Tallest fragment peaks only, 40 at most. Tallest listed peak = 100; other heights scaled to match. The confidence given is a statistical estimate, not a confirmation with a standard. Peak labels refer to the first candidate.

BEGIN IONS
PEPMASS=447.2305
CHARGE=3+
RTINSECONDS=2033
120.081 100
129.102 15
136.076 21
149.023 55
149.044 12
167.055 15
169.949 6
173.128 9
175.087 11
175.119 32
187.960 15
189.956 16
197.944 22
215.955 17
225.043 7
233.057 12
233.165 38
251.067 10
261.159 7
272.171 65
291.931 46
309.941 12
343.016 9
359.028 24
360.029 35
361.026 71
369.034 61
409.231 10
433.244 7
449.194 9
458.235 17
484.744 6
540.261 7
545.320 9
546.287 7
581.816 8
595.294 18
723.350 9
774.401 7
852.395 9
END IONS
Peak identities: 120.08 F immonium, 175.12 y1, 233.17 a2, 261.16 b2, 272.17 y2, 458.24 y4, 540.26 y10²⁺, 595.29 y5, 723.35 y6, 852.40 y7
Best candidate: FLAGVEQHGEPR (prob. 0.99)
PTMs: none
Chemical formula: C59H90N18O18
Calculated mass: 1338.6680 Da
Precursor error: +1.2 ppm
Share of listed intensity explained: 35%
Cleavages seen: 7 of 11
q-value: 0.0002
Taxon: Salpingoeca rosetta
Order not shown by the fragments: F1-L2, A3-V5, G9-E10

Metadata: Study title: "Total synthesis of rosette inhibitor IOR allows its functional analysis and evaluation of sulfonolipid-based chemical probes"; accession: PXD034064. Proteolysis: trypsin.